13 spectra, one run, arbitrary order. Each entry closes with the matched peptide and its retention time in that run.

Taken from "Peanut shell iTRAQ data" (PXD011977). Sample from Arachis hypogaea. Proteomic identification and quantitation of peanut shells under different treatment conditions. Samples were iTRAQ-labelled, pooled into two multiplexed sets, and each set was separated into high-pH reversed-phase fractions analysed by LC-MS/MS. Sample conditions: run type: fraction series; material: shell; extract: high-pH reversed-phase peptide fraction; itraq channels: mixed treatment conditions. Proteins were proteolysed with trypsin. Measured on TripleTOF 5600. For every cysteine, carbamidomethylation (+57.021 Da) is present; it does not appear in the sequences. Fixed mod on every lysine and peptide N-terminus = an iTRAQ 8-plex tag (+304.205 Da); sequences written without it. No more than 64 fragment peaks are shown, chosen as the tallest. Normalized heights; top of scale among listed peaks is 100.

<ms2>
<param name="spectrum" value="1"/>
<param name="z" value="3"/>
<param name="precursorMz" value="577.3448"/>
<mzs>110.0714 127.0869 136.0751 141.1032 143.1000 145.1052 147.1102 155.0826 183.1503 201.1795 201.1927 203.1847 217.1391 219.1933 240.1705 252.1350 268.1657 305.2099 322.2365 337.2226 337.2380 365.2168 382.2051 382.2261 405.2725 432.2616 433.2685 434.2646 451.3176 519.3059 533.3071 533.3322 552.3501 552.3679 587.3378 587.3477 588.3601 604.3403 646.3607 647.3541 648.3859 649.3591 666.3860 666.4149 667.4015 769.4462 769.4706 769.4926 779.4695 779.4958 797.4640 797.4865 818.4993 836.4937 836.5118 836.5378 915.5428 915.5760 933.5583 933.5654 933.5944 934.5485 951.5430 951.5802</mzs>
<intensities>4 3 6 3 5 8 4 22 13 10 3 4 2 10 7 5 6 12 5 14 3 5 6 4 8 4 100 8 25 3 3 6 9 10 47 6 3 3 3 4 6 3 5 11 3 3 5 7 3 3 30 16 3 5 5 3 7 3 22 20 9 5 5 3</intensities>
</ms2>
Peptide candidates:
1. QPGPIPGINTK (0.99)
What each peak is: PG-CO internal 127.09, PG internal 155.08, PGP internal 252.14, GPI internal 268.17, PGPI internal 365.22, a1 405.27, b1 433.27, y1 451.32, y2 552.37, b3 587.35, y3-H2O 648.39, b4-H2O 666.39, y3 666.41, a5 769.49, b5-H2O 779.47, y4 779.50, b5 797.49, y5-H2O 818.50, y5 836.51, y6-H2O 915.54, b7-H2O 933.56, y6 933.57, b7-NH3 934.55, b7 951.54
Recorded at 17.2 min

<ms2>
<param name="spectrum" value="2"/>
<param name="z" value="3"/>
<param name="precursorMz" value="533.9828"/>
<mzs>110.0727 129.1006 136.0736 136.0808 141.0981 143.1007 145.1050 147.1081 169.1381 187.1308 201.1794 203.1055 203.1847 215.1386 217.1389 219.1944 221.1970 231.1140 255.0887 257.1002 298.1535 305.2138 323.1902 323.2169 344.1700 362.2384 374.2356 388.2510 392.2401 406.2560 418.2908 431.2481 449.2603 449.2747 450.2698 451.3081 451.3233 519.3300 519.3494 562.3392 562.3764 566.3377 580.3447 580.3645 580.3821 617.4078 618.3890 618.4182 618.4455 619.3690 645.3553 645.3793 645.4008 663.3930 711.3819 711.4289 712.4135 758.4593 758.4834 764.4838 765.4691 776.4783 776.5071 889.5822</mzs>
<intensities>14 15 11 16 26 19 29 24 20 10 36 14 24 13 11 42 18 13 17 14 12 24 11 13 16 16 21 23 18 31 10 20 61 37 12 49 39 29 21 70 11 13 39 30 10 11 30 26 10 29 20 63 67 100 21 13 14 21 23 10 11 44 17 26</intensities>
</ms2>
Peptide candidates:
1. SGITIIMEK (0.99)
What each peak is: b1 392.24, b2-H2O 431.25, b2 449.26, y1 451.32, b3 562.34, y2 580.36, b4-H2O 645.38, b4 663.39, b5-H2O 758.48, b5 776.48, b6 889.58
Recorded at 28.2 min

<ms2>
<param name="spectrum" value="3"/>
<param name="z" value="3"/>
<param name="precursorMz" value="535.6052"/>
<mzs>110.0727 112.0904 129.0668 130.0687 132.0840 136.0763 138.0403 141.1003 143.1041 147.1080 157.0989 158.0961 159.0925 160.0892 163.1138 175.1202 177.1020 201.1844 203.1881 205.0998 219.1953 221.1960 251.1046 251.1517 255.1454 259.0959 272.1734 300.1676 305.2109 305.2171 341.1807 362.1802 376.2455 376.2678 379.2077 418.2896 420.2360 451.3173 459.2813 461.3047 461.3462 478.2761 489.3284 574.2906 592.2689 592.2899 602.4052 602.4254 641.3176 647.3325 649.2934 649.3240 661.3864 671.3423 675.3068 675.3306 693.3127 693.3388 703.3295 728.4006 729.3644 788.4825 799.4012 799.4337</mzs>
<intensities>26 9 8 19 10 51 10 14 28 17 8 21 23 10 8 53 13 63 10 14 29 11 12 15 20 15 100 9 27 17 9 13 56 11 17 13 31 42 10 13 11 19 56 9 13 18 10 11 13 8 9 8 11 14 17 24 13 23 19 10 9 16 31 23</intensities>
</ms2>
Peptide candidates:
1. DDGTLASYVGFR (0.99)
What each peak is: imm(Y) 136.08, y1 175.12, tag ion 305.21, y3-NH3 362.18, y3 379.21, b1 420.24, y4 478.28, b3 592.29, b4-H2O 675.33, b4 693.34, y7 799.40
Recorded at 34.0 min

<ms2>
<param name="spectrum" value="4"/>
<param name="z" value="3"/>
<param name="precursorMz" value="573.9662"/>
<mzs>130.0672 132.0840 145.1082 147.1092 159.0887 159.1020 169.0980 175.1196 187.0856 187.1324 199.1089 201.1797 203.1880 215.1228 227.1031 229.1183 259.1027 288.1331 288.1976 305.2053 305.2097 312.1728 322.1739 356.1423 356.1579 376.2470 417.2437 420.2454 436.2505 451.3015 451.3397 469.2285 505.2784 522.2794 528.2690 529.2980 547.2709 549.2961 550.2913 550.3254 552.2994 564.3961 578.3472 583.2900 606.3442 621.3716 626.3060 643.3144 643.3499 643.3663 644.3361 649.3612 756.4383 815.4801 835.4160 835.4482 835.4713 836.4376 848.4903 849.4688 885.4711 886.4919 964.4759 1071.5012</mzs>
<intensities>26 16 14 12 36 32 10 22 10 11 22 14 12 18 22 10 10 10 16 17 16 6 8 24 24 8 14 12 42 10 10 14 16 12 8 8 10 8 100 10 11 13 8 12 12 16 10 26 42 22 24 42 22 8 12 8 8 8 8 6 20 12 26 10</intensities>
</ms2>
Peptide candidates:
1. MNVWEIPEELR (0.99)
What each peak is: y1 175.12, y2 288.20, tag ion 305.21, y5²⁺ 322.17, PEE internal 356.14, y3 417.24, b1 436.25, EIPE internal 469.23, y4-H2O 528.27, b2 550.29, a3 621.37, y5-NH3 626.31, y5 643.35, b3 649.36, y6 756.44, b4 835.45, y7 885.47, b5 964.48
Recorded at 48.7 min

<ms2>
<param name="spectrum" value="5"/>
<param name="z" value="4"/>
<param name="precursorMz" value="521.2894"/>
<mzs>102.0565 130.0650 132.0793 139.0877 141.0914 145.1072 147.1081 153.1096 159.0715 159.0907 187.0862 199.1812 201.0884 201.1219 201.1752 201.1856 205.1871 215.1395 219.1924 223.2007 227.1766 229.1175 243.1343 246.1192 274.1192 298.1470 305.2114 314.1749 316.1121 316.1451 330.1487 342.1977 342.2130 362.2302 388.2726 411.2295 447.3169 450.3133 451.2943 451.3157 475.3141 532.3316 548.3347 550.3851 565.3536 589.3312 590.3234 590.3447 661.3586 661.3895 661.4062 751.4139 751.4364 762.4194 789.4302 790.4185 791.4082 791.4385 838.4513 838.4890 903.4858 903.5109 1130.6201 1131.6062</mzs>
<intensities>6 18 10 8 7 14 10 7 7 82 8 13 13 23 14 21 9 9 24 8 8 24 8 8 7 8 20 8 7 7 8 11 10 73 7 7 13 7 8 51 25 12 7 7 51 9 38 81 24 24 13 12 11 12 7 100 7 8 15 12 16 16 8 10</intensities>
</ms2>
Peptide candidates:
1. GLDAELLDLSWNK (0.99)
What each peak is: imm(W) 159.09, LS internal 201.12, EL-CO internal 215.14, LD internal 229.12, EL internal 243.13, SW internal 274.12, tag ion 305.21, DAE internal 316.11, LLD internal 342.20, b1 362.23, y4-NH3²⁺ 411.23, a2 447.32, y1 451.32, b2 475.31, y2-NH3 548.33, y2 565.35, b3 590.34, b4 661.39, y3 751.44, b5 790.42, y4 838.49, b6 903.51, b8 1131.61
Recorded at 48.4 min

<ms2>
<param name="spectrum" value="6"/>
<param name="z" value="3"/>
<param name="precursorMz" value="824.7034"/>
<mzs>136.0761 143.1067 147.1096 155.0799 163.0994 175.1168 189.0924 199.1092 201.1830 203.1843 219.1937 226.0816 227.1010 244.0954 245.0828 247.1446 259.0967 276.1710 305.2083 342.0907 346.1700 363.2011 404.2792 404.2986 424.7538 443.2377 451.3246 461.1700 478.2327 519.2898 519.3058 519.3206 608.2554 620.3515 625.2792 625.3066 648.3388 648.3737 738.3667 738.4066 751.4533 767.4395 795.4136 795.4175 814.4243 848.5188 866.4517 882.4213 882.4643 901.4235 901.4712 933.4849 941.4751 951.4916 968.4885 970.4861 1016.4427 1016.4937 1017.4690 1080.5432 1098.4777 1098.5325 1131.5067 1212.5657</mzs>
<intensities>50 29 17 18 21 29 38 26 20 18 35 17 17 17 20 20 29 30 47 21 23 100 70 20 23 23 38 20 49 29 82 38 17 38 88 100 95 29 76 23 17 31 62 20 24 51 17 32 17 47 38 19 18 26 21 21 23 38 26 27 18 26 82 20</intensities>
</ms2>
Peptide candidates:
1. VDEFSSENEDDYIFDSTR (0.99)
What each peak is: imm(Y) 136.08, y1 175.12, y2 276.17, y3-NH3 346.17, y3 363.20, b1 404.28, y4 478.23, b2 519.31, y5-NH3 608.26, a3 620.35, b3 648.34, y6 738.37, b4 795.42, b5 882.46, y7 901.42, b7 1098.53, y9 1131.51, b8 1212.57
Recorded at 37.8 min

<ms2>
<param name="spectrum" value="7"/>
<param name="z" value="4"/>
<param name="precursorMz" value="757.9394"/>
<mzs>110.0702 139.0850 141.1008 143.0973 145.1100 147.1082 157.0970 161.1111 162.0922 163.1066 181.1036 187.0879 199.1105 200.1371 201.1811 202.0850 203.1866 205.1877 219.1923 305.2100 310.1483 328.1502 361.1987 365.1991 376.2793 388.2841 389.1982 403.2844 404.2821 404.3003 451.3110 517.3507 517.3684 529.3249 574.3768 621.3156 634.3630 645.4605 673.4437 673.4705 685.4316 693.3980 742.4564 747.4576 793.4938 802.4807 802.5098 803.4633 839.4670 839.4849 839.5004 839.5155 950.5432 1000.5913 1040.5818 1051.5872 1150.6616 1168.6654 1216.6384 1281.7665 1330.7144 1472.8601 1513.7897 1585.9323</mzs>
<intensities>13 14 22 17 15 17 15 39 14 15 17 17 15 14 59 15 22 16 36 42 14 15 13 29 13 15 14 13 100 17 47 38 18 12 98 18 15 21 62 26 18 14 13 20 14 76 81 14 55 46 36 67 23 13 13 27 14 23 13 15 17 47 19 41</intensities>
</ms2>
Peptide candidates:
1. VIGVEPTESNILSGGKPGPHK (0.99)
What each peak is: imm(H) 110.07, tag ion 305.21, EPT internal 328.15, a1 376.28, b1 404.28, y1 451.31, b2 517.37, y10³⁺ 529.32, b3 574.38, a4 645.46, b4 673.44, y3 685.43, y4 742.46, y10²⁺ 793.49, b5 802.51, y5 839.50, b7 1000.59, b10 1330.71, y9 1472.86, y10 1585.93
Recorded at 23.2 min

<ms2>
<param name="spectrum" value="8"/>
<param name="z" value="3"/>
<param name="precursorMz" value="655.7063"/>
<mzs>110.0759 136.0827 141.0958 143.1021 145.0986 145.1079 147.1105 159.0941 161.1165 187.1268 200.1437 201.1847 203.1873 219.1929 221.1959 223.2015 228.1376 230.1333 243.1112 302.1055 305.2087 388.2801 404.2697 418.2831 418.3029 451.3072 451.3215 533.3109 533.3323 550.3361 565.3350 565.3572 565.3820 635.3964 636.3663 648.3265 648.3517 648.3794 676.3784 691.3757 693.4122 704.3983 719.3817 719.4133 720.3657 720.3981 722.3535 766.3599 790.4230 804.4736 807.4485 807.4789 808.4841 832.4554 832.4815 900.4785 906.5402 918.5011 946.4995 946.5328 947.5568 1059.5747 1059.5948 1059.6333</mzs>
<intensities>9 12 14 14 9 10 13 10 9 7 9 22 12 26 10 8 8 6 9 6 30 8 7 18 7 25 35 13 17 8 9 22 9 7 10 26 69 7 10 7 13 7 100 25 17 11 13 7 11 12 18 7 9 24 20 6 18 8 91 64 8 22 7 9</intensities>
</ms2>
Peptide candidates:
1. LDDAINIVNQNK (0.99)
What each peak is: b1 418.30, y1 451.32, b2 533.33, y2 565.36, b3 648.35, y3 693.41, b4 719.38, y4-NH3 790.42, a5 804.47, y4 807.45, b5 832.48, y5 906.54, b6 946.50, b7 1059.59
Recorded at 36.2 min

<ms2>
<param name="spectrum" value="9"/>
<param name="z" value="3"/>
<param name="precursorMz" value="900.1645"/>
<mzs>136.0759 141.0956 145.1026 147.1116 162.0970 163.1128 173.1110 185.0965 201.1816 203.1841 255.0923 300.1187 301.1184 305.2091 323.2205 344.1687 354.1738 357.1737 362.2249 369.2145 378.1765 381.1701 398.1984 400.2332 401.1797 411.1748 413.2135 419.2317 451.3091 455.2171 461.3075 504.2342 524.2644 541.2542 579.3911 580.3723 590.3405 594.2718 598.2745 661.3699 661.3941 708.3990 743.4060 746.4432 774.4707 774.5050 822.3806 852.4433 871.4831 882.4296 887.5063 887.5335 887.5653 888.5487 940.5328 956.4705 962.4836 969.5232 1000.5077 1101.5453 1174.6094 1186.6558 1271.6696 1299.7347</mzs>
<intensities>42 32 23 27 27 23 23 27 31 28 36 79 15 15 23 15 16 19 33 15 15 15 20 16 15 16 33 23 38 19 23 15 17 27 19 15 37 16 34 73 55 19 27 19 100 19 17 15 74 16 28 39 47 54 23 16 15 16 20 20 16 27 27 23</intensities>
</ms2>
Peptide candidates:
1. GVEALIPSDLQGLTEYEQK (0.99)
What each peak is: imm(Y) 136.08, PSD internal 300.12, tag ion 305.21, DLQ internal 357.17, b2 461.31, b3 590.34, b4 661.39, b5 774.47, y4 871.48, b6 887.57, y5 1000.51, b9 1186.66, y8 1271.67, b10 1299.73
Recorded at 50.4 min

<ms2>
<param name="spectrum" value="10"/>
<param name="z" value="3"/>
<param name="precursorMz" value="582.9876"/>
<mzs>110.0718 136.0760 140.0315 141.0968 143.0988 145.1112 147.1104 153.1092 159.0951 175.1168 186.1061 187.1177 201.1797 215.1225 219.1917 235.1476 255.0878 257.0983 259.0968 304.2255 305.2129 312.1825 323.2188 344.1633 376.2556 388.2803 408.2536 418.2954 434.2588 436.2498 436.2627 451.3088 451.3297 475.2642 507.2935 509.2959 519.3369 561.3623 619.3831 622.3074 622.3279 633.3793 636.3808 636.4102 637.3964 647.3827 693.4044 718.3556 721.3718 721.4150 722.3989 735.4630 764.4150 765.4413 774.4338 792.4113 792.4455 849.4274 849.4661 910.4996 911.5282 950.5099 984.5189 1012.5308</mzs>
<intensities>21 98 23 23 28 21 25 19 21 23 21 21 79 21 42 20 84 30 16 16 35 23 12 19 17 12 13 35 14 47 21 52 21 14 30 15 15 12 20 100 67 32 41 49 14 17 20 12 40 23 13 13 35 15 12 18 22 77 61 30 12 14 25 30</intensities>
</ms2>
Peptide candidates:
1. MADVAGYVGQK (0.99)
What each peak is: imm(Y) 136.08, a1 408.25, b1 436.25, y1 451.31, b2 507.29, y2-H2O 561.36, y3-NH3 619.38, b3 622.31, y3 636.41, b4 721.37, y4 735.46, a5 764.42, b5 792.41, b6 849.43
Recorded at 26.6 min

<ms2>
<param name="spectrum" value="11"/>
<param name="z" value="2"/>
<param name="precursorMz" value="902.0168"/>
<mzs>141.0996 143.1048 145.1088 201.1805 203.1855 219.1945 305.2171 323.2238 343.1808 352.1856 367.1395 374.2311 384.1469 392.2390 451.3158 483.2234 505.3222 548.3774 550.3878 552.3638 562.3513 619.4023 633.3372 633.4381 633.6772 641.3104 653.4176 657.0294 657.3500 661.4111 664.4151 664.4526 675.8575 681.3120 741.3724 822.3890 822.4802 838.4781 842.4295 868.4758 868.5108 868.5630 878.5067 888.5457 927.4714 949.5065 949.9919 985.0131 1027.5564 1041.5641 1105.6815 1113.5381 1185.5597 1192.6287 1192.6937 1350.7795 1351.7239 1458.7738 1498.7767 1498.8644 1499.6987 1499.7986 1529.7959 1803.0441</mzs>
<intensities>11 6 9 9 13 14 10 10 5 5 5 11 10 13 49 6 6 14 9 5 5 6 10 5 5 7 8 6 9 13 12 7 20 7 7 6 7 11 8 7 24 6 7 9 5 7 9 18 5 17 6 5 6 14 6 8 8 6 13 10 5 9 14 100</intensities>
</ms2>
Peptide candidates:
1. SLGVVQFDTTK (0.99)
What each peak is: b1 392.24, y1 451.32, b2 505.32, y2 552.36, b3 562.35, y3 653.42, b4 661.41, b6 888.55, p 1803.04
Recorded at 25.3 min

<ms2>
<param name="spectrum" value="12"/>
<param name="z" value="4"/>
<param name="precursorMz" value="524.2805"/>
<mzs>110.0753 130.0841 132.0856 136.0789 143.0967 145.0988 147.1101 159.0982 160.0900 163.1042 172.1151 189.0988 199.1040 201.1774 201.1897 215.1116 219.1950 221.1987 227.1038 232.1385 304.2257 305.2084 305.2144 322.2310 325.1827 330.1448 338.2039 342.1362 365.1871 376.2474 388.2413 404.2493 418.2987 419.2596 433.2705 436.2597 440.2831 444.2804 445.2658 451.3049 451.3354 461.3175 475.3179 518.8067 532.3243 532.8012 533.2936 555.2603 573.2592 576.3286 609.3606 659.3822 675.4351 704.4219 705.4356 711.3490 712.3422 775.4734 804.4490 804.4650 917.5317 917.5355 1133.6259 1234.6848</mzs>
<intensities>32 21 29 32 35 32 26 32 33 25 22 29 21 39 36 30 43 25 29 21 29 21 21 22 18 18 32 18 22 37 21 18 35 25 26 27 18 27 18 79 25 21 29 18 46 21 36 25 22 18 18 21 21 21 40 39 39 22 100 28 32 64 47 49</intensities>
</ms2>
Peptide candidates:
1. RVDELFSTIPEDGRR (0.99)
What each peak is: y3³⁺ 130.08, tag ion 305.21, b3²⁺ 338.20, y6²⁺ 365.19, y3 388.24, b1 461.32, b6²⁺ 532.80, b7²⁺ 576.33, y6-H2O 711.35, y6-NH3 712.34, b4 804.45, b5 917.54, b7-H2O 1133.63, b8-H2O 1234.68
Recorded at 26.7 min

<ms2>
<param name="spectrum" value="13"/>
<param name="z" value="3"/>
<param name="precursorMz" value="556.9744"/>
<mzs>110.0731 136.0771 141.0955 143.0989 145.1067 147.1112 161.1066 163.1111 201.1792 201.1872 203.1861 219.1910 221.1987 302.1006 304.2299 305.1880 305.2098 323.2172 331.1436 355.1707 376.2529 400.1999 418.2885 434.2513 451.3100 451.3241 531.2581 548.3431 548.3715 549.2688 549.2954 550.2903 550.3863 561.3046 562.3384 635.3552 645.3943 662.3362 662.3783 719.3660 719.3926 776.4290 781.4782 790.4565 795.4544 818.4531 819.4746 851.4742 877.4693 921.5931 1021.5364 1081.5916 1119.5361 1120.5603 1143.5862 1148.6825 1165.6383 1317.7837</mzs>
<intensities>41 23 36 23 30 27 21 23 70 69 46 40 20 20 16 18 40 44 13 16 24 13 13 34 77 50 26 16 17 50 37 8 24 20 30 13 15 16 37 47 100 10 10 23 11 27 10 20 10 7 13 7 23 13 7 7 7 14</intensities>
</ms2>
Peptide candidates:
1. EDLGVADDVK (0.98)
What each peak is: tag ion 305.21, b1 434.25, y1 451.32, y2 550.39, b3 662.38, b4 719.39, a5 790.46, b5 818.45, y5 851.47, b8 1119.54
Recorded at 15.6 min